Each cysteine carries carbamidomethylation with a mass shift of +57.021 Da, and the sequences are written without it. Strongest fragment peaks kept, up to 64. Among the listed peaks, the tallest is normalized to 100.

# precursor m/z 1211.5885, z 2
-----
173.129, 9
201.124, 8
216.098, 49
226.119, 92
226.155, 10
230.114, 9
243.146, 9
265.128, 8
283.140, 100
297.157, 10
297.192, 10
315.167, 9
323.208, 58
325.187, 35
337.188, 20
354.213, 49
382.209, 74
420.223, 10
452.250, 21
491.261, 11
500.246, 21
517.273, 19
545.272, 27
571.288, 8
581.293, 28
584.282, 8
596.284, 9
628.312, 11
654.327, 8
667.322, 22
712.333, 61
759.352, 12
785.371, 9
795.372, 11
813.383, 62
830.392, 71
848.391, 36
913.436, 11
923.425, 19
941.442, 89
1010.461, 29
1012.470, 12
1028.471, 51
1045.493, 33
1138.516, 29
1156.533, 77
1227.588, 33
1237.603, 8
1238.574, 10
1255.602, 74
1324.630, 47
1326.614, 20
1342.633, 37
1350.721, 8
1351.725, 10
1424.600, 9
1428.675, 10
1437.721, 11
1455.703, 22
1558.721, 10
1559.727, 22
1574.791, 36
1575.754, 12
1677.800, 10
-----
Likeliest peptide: GPQVYTMAPPKEEMTQSQVSIT, 0.90
Modified residues: none
Formula: C104H168N26O36S2
Calculated monoisotopic mass: 2421.1556 Da
Matched intensity: 38%
Bonds covered: 6 of 21
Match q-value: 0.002
Precursor neutral mass: 2421.162 Da
Residues the ladder does not order: G1-Q3, T6-A8, P9-E13, T15-T22
Interpreted peaks: 283.140 = b3 | 382.209 = b4 | 830.392 = b8-H2O | 712.333 = internal PPKEEM | 323.208 = internal PPK | 354.213 = a4 | 848.391 = b8 | 325.187 = internal PQV | 581.293 = internal PPKEE | 545.272 = b5 | 1559.727 = b14 | 452.250 = internal PPKE | 517.273 = a5 | 759.352 = b7-H2O | 1012.470 = y18-NH3 2+ | 628.312 = b6-H2O | 297.157 = internal SQV-H2O | 1428.675 = b13 | 315.167 = internal SQV | 265.128 = b3-H2O

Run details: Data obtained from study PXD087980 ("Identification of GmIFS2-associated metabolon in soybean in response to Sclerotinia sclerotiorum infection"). The sample derives from Glycine max. Recorded for this sample: strain: Williams 82; material: stem; genotype: GmIFS2-YFP transgenic; treatment: Sclerotinia sclerotiorum infection; extract: anti-GFP co-immunoprecipitation. The digest was prepared with trypsin. Measured on Q Exactive.